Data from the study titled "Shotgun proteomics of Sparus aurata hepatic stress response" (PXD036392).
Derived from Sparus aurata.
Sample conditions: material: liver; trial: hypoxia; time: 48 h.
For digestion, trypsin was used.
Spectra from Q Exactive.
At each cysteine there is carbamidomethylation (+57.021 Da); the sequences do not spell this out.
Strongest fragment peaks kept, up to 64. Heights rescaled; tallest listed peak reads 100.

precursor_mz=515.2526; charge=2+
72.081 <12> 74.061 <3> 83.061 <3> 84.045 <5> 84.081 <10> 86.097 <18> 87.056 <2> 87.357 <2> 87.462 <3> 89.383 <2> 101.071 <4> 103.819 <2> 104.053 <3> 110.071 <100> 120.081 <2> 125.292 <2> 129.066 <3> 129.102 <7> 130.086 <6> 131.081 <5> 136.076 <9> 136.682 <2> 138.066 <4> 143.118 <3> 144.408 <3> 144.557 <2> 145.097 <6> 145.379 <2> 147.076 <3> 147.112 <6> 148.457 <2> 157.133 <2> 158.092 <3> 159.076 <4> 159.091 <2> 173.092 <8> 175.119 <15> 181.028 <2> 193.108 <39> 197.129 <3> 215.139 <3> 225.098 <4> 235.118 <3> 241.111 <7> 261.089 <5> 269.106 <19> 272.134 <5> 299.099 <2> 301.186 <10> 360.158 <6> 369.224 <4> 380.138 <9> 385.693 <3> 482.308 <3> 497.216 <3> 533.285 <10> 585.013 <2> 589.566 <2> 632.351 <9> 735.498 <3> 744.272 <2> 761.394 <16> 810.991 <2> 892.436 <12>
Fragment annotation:
| m/z | ion |
|---|---|
| 175.12 | y1 +R |
| 533.29 | y4 +MIN |
| 632.35 | y5 +V |
| 761.39 | y6 +E |
| 892.44 | y7 +M |
| 269.11 | b2 +HM |
| 497.22 | b4 +EV |
| 158.09 | y1-NH3 |
| 272.13 | y2-NH3 |
| 380.14 | b3-H2O |
| 241.11 | a2 |
| 261.09 | int. ME |
| 360.16 | int. MEV |
| 72.08 | imm(V) |
| 84.05 | imm(E-H2O) |
| 86.10 | imm(L/I) |
| 87.06 | imm(N) |
| 104.05 | imm(M) |
| 110.07 | imm(H) |
Putative peptide: HMEVMINR
Confidence: firm
Formula: C42H72N14O12S2; Error: +1.1 ppm; Share of listed intensity explained: 56%; Bond coverage: 5 of 7; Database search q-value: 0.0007; Source protein: Sterol carrier protein 2 (SCP2, A0A671V0N2); Protein positions: 163-170; Species: Sparus aurata; Measured neutral mass: 1028.491 Da